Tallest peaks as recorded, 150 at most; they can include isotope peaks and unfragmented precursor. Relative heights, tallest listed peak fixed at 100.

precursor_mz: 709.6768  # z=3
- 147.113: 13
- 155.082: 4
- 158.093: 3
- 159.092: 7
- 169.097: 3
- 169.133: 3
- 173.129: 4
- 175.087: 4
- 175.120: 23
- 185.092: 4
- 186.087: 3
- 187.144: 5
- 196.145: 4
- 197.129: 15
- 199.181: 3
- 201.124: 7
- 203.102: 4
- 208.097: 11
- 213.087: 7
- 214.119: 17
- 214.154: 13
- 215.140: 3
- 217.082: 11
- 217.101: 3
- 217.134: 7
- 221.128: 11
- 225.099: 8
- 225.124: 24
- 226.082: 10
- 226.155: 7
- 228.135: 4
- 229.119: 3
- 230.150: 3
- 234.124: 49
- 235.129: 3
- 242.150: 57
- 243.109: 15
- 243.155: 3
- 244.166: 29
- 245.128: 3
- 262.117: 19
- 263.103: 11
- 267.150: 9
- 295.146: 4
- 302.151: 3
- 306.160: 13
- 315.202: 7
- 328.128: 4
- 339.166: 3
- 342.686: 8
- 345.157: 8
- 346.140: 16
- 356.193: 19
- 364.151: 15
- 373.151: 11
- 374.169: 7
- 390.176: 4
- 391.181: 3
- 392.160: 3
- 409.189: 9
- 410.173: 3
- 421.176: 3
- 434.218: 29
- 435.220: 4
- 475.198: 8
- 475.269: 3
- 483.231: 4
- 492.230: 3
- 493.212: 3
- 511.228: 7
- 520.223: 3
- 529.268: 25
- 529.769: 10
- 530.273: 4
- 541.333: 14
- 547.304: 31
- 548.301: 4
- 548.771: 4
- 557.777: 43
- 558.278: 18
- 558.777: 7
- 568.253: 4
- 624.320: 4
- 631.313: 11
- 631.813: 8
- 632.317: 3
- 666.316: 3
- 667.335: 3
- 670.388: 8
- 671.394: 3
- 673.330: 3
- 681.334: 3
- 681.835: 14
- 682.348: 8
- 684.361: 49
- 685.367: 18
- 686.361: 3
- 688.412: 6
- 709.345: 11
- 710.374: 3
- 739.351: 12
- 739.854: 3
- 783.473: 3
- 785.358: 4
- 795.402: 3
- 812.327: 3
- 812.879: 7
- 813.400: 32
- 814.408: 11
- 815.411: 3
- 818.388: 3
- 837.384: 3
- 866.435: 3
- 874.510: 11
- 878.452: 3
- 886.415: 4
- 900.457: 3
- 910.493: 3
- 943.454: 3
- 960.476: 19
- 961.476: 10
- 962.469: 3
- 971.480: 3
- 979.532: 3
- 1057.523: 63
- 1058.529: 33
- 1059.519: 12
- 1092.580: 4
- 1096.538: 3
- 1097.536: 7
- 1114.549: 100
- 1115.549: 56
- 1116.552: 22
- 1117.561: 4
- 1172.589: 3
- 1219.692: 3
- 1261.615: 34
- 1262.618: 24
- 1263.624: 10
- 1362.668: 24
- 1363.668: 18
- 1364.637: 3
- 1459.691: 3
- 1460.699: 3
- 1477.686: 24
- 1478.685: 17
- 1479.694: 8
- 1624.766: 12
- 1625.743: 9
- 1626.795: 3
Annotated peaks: y1 +R = 175.120, y2 +M = 306.160, y3 +Q = 434.218, y4 +I = 547.304, y5 +H = 684.361, y5^2+ = 342.686, y6 +E = 813.400, y7 +F = 960.476, y8 +P = 1057.523, y8^2+ = 529.268, y9 +G = 1114.549, y9^2+ = 557.777, y10 +F = 1261.615, y10^2+ = 631.313, y11 +T = 1362.668, y11^2+ = 681.835, y12 +D = 1477.686, y12^2+ = 739.351, y13 +F = 1624.766, y13^2+ = 812.879, y14^2+ +F = 886.415, b2 +IQ = 242.150, b3 +N = 356.193, y1-NH3 = 158.093, y5-NH3 = 667.335, y6-H2O = 795.402, y9-H2O = 1096.538, y9-NH3 = 1097.536, y9-H2O^2+ = 548.771, y11-NH3^2+ = 673.330, y12-H2O = 1459.691, b2-NH3 = 225.124, b3-NH3 = 339.166, a2 = 214.154, int GP = 155.082, int DT = 217.082, int PF-CO = 217.134, int NF-CO = 234.124, int QN = 243.109, int PF = 245.128, int NF = 262.117, int FD = 263.103, int FF-CO = 267.150, int FF = 295.146, int FGP = 302.151, int FDT-H2O = 346.140, int FDT = 364.151, int PFE = 374.169, int QNF = 390.176, int NFF = 409.189, int FFD = 410.173, int DTFG = 421.176, int PFEH = 511.228, int NF-CO isotope = 235.129, b2 isotope = 243.155, y3 isotope = 435.220, y8^2+ isotope = 529.769, y8^2+ 2nd isotope = 530.273, y9^2+ isotope = 558.278, y9^2+ 2nd isotope = 558.777, y10^2+ isotope = 631.813, y10^2+ 2nd isotope = 632.317, y5 isotope = 685.367, y12^2+ isotope = 739.854, y6 isotope = 814.408, y6 2nd isotope = 815.411, y7 isotope = 961.476, y8 isotope = 1058.529, y9 isotope = 1115.549, y9 2nd isotope = 1116.552, y9 3rd isotope = 1117.561, y10 isotope = 1262.618, y10 2nd isotope = 1263.624, y11 isotope = 1363.668, y12-H2O isotope = 1460.699, y12 isotope = 1478.685, y12 2nd isotope = 1479.694
Rank 1: IQNFFDTFGPFEHIQMR
Confidence: 99%
Theoretical neutral mass: 2126.0044 Da
Mass error: +2.0 ppm
Backbone bonds with an ion: 15 of 16
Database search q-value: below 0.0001
Organism: Dreissena polymorpha
Observed mass: 2126.009 Da
Residues the ladder does not order: I1-Q2

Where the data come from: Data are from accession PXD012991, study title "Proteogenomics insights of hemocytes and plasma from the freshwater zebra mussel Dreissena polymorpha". The sample under study is from Dreissena polymorpha. The peptides result from digestion with trypsin. MS instrument: Q Exactive.